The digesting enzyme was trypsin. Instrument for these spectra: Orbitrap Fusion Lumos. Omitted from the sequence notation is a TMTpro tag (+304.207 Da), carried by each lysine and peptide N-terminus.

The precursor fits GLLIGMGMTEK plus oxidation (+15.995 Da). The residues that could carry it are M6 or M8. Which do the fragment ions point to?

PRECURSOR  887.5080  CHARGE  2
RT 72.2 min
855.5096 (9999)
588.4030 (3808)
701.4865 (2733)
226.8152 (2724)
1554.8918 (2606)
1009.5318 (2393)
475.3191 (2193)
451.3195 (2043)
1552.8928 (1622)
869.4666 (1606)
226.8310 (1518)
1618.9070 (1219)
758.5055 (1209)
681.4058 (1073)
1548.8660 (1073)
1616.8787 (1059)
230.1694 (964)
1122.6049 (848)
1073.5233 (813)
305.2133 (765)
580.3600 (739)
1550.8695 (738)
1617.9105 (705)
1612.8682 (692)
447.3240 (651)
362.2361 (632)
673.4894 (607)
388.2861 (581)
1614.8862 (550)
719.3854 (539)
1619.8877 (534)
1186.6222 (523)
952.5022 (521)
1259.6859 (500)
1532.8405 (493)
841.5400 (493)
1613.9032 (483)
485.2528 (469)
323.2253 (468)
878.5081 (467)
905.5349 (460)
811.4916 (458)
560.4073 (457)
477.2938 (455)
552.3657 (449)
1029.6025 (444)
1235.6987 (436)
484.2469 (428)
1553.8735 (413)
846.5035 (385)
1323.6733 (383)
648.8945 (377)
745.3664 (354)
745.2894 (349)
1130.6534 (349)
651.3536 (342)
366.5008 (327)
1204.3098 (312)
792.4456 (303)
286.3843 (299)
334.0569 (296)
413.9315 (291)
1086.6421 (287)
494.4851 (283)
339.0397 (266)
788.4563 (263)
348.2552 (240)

The site turns out to be M6: GLLIGM(+15.99)GMTEK. The fragment evidence, y5 at 869.4666 and b6 at 905.5349, agrees with M6 but not with M8.

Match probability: 0.99
Peak assignments:
y1 451.32
y2 580.36
y3 681.41
y5 869.47
y7 1073.52
y8 1186.62
b1 362.24
b2 475.32
b3 588.40
b4 701.49
b5 758.51
b6 905.53
b10 1323.67
y6-CH4SO 952.50
y7-CH4SO 1009.53
y8-CH4SO 1122.60
y9-CH4SO 1235.70
b6-CH4SO 841.54
b8-CH4SO 1029.60
b9-CH4SO 1130.65
b10-CH4SO 1259.69
a2 447.32
a3 560.41
a4 673.49
prec-CH4SO^2 855.51
prec-H2O^2 878.51
cleaved tag 305.21